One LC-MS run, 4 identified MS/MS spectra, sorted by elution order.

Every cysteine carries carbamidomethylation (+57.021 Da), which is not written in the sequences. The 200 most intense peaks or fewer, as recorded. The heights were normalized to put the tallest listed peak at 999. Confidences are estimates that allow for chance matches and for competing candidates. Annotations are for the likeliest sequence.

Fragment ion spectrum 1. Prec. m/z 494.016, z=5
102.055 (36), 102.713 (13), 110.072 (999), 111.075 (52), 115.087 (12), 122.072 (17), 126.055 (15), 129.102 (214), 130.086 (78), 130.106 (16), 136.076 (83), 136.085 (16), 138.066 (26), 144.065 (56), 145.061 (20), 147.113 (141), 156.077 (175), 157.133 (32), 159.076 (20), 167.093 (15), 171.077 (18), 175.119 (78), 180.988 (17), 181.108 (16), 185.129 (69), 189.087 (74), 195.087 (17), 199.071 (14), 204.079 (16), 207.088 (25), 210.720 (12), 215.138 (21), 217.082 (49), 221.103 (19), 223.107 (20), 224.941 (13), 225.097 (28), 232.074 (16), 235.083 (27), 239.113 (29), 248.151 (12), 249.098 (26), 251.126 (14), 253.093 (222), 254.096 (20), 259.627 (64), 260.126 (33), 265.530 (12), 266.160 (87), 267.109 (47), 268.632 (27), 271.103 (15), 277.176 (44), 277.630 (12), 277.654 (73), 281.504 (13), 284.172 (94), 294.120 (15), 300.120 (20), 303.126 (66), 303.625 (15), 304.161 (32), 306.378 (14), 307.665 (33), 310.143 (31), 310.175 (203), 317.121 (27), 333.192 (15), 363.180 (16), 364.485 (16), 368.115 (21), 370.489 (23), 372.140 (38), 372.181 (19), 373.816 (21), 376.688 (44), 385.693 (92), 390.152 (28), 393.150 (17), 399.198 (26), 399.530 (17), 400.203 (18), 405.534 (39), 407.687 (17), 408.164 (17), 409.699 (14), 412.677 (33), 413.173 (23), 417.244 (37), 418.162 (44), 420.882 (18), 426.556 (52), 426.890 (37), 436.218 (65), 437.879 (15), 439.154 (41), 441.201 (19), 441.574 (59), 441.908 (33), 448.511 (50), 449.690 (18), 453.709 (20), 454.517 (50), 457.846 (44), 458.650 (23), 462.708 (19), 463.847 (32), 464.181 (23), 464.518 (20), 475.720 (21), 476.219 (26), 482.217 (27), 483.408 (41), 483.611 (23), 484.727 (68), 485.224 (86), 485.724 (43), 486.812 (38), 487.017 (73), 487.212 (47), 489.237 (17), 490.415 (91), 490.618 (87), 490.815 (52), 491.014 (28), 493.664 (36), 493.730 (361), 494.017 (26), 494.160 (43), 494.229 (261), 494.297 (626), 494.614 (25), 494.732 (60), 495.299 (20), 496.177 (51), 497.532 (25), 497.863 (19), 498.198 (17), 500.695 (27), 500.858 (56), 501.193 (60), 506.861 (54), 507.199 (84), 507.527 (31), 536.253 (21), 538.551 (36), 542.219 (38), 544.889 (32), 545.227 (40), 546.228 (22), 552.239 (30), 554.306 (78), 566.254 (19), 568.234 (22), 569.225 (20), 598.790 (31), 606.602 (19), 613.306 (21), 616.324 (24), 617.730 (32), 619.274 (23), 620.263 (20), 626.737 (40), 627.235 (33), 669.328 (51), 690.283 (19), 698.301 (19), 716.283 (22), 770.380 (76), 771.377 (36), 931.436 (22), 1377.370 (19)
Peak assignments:
| m/z | ion |
|---|---|
| 147.113 | y1+ +K |
| 284.172 | y2+ +H |
| 399.198 | y3+ +D |
| 536.253 | y4+ +H |
| 268.632 | y4++ |
| 405.534 | y10+++ |
| 253.093 | b2+ +HD |
| 439.154 | b4+ +GE |
| 496.177 | b5+ +G |
| 317.121 | b6++ +H |
| 500.695 | b9++ +THE |
| 569.225 | b10++ +H |
| 626.737 | b11++ +D |
| 418.162 | b11+++ |
| 463.847 | b12+++ +H |
| 506.861 | b13+++ +E |
| 568.234 | b15+++ +LA |
| 129.102 | y1-H2O+ |
| 130.086 | y1-NH3+ |
| 266.160 | y2-H2O+ |
| 259.627 | y4-H2O++ |
| 598.790 | y10-H2O++ |
| 235.083 | b2-H2O+ |
| 617.730 | b11-H2O++ |
| 225.097 | a2+ |
| 490.415 | parent-H2O^5 |
| 494.017 | parent^5 |
| 390.152 | internal-HDH |
| 102.055 | imm. E |
| 110.072 | imm. H |
| 111.075 | imm. H iso1 |
| 130.106 | y1-H2O+ iso1 |
| 254.096 | b2+ iso1 |
| 260.126 | y4-H2O++ iso1 |
| 464.181 | b12+++ iso1 |
| 464.518 | b12+++ iso2 |
| 490.618 | parent-H2O^5 iso1 |
| 490.815 | parent-H2O^5 iso2 |
| 491.014 | parent-H2O^5 iso3 |
| 507.199 | b13+++ iso1 |
| 627.235 | b11++ iso1 |
Leading candidate: HDGEGHTHEHDHELALDHDHK [very strong]
Cleavages seen: 14 of 20; Precursor neutral mass: 2465.044 Da

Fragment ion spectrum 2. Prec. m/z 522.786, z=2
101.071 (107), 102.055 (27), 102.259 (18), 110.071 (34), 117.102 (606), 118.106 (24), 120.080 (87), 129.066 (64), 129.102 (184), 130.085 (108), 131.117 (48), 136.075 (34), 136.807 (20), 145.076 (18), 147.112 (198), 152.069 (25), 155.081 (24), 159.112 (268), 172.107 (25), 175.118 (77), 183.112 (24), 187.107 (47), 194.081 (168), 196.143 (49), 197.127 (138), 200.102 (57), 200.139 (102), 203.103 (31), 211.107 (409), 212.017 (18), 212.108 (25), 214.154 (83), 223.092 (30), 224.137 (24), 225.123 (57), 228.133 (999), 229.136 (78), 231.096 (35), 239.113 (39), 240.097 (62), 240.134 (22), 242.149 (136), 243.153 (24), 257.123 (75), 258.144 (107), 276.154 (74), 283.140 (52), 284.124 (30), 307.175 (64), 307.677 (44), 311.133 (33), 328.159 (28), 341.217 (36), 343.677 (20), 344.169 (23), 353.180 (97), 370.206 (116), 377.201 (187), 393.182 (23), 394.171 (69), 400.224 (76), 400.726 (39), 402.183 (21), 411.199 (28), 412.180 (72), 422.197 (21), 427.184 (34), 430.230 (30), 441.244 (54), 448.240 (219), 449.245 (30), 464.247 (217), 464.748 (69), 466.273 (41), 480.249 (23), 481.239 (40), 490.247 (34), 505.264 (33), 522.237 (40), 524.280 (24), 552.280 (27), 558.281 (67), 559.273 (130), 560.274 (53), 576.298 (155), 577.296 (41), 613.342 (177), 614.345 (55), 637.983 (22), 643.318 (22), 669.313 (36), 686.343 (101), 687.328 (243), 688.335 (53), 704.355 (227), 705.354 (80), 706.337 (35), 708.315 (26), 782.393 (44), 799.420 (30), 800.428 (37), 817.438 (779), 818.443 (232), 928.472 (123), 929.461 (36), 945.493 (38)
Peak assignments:
| m/z | ion |
|---|---|
| 147.112 | y1+ +K |
| 276.154 | y2+ +E |
| 377.201 | y3+ +T |
| 448.240 | y4+ +A |
| 576.298 | y5+ +Q |
| 704.355 | y6+ +Q |
| 817.438 | y7+ +I |
| 945.493 | y8+ +Q |
| 228.133 | b2+ +VQ |
| 341.217 | b3+ +I |
| 129.102 | y1-H2O+ |
| 130.085 | y1-NH3+ |
| 258.144 | y2-H2O+ |
| 430.230 | y4-H2O+ |
| 558.281 | y5-H2O+ |
| 559.273 | y5-NH3+ |
| 686.343 | y6-H2O+ |
| 687.328 | y6-NH3+ |
| 343.677 | y6-H2O++ |
| 344.169 | y6-NH3++ |
| 799.420 | y7-H2O+ |
| 928.472 | y8-NH3+ |
| 464.247 | y8-H2O++ |
| 211.107 | b2-NH3+ |
| 200.139 | a2+ |
| 172.107 | internal-QA-CO |
| 200.102 | internal-QA |
| 203.103 | internal-TE-CO |
| 214.154 | internal-QI-CO |
| 231.096 | internal-TE |
| 242.149 | internal-QI |
| 257.123 | internal-QQ |
| 328.159 | internal-QQA |
| 370.206 | internal-QIQ |
| 441.244 | internal-IQQA |
| 101.071 | imm. Q |
| 102.055 | imm. E |
| 212.108 | b2-NH3+ iso1 |
| 229.136 | b2+ iso1 |
| 243.153 | internal-QI iso1 |
| 449.245 | y4+ iso1 |
| 464.748 | y8-H2O++ iso1 |
| 560.274 | y5-NH3+ iso1 |
| 577.296 | y5+ iso1 |
| 688.335 | y6-NH3+ iso1 |
| 705.354 | y6+ iso1 |
| 818.443 | y7+ iso1 |
Leading candidate: VQIQQATEK [very strong]
Cleavages seen: 8 of 8; Precursor neutral mass: 1043.557 Da

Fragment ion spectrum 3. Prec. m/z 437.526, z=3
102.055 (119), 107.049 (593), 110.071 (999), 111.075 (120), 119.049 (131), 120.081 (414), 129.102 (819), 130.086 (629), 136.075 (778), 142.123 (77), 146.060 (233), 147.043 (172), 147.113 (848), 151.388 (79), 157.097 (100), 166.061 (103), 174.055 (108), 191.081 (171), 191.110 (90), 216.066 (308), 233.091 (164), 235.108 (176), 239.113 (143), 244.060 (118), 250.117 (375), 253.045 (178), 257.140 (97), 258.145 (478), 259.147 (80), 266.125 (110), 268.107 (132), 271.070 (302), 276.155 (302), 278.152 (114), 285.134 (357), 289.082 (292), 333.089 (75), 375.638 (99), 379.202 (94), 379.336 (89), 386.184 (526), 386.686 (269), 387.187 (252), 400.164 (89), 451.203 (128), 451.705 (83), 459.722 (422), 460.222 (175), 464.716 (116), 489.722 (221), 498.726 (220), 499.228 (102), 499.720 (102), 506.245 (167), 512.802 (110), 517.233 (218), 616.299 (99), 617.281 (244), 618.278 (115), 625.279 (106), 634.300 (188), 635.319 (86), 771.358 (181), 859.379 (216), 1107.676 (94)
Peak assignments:
| m/z | ion |
|---|---|
| 147.113 | y1+ +K |
| 276.155 | y2+ +E |
| 506.245 | y4+ +TE |
| 634.300 | y5+ +Q |
| 771.358 | y6+ +H |
| 386.184 | y6++ |
| 459.722 | y7++ +F |
| 517.233 | y8++ +D |
| 129.102 | y1-H2O+ |
| 130.086 | y1-NH3+ |
| 258.145 | y2-H2O+ |
| 387.187 | y3-H2O+ |
| 616.299 | y5-H2O+ |
| 617.281 | y5-NH3+ |
| 451.203 | y7-NH3++ |
| 250.117 | a2+ |
| 257.140 | internal-FH-CO |
| 266.125 | internal-HQ |
| 285.134 | internal-FH |
| 400.164 | internal-DFH |
| 102.055 | imm. E |
| 110.071 | imm. H |
| 120.081 | imm. F |
| 136.075 | imm. Y |
| 111.075 | imm. H iso1 |
| 259.147 | y2-H2O+ iso1 |
| 386.686 | y6++ iso1 |
| 451.705 | y7-NH3++ iso1 |
| 460.222 | y7++ iso1 |
Leading candidate: NYDFHQTEEK [very strong]
Cleavages seen: 7 of 9; Precursor neutral mass: 1309.556 Da

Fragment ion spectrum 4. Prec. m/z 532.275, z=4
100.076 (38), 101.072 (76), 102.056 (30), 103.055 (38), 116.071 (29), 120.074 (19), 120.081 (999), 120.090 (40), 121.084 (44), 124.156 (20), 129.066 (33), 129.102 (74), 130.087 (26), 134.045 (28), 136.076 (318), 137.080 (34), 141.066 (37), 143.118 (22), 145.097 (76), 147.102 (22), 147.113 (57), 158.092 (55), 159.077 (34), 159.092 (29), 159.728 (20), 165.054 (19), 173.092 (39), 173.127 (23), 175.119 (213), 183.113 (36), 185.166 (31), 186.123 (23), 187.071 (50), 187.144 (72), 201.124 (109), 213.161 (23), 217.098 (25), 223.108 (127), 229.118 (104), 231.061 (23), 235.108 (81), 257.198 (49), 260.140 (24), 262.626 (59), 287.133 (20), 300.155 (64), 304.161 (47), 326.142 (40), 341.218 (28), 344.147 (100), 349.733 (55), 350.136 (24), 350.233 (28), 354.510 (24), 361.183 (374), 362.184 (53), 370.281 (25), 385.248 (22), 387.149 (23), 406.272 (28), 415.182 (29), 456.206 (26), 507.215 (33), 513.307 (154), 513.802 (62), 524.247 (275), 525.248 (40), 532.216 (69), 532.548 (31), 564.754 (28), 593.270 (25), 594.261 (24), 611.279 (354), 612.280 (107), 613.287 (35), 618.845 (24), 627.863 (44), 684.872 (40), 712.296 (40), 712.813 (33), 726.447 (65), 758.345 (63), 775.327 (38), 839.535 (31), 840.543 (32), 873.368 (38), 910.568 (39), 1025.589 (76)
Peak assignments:
| m/z | ion |
|---|---|
| 175.119 | y1+ +R |
| 304.161 | y2+ +E |
| 361.183 | y3+ +G |
| 524.247 | y4+ +Y |
| 262.626 | y4++ |
| 611.279 | y5+ +S |
| 758.345 | y6+ +F |
| 873.368 | y7+ +D |
| 257.198 | b2+ +KK |
| 129.102 | b2++ |
| 370.281 | b3+ +L |
| 726.447 | b6+ +EQV |
| 839.535 | b7+ +L |
| 910.568 | b8+ +A |
| 1025.589 | b9+ +D |
| 513.307 | b9++ |
| 684.872 | b12++ +LDD |
| 158.092 | y1-NH3+ |
| 287.133 | y2-NH3+ |
| 507.215 | y4-NH3+ |
| 593.270 | y5-H2O+ |
| 594.261 | y5-NH3+ |
| 618.845 | b11-NH3++ |
| 159.077 | internal-AD-CO |
| 185.166 | internal-VL-CO |
| 187.071 | internal-AD |
| 201.124 | internal-DL-CO |
| 213.161 | internal-VL |
| 217.098 | internal-FS-H2O |
| 229.118 | internal-DL |
| 231.061 | internal-DD |
| 235.108 | internal-FS |
| 300.155 | internal-LAD |
| 341.218 | internal-QVL |
| 344.147 | internal-DLD |
| 350.136 | internal-DFS |
| 415.182 | internal-ADLD |
| 101.072 | imm. Q |
| 102.056 | imm. E |
| 120.081 | imm. F |
| 136.076 | imm. Y |
| 121.084 | imm. F iso1 |
| 137.080 | imm. Y iso1 |
| 362.184 | y3+ iso1 |
| 525.248 | y4+ iso1 |
| 612.280 | y5+ iso1 |
| 613.287 | y5+ iso2 |
| 840.543 | b7+ iso1 |
Leading candidate: KKLEQVLADLDDFSYGER [very strong]
Cleavages seen: 13 of 17; Precursor neutral mass: 2125.071 Da

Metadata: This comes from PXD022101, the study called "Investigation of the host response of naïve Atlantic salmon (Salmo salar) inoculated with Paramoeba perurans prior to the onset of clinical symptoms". The sample was prepared from Salmo salar. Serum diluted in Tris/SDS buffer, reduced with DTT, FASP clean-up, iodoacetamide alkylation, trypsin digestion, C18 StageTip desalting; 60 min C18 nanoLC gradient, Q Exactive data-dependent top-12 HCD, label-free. Conditions of this sample: material: blood serum. Digestion was done with trypsin. MS/MS on Q Exactive, fragmentation by HCD.